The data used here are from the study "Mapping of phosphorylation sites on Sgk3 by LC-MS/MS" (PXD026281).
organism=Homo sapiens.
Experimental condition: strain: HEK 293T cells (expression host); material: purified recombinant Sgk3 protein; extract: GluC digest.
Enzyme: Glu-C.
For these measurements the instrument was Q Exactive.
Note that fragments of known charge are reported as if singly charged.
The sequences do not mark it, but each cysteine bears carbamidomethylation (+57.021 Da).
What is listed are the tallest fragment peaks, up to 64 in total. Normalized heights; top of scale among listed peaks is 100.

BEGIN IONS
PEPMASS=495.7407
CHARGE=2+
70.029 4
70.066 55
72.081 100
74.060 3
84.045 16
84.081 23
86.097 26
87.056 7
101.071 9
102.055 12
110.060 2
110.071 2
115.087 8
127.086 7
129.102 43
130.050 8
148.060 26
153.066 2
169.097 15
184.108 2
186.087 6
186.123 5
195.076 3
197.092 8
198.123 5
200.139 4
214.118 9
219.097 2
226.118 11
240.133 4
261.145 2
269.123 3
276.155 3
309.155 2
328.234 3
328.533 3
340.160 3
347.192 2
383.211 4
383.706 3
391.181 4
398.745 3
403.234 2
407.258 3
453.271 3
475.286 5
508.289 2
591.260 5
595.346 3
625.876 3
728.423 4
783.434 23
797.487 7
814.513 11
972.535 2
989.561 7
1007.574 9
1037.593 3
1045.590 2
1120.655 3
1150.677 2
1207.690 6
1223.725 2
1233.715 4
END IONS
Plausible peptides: {"ANTLAEKDE": 0.30}
Peak labels: imm(T) = 74.06 | imm(E-H2O) = 84.05 | imm(K-NH3) = 84.08 | imm(L/I) = 86.10 | imm(N) = 87.06 | imm(E) = 102.06 | y1-H2O+ = 130.05 | y1+ = 148.06 | b2+ = 186.09 | b3-H2O+ = 269.12 | y3+ = 391.18 | y5+ = 591.26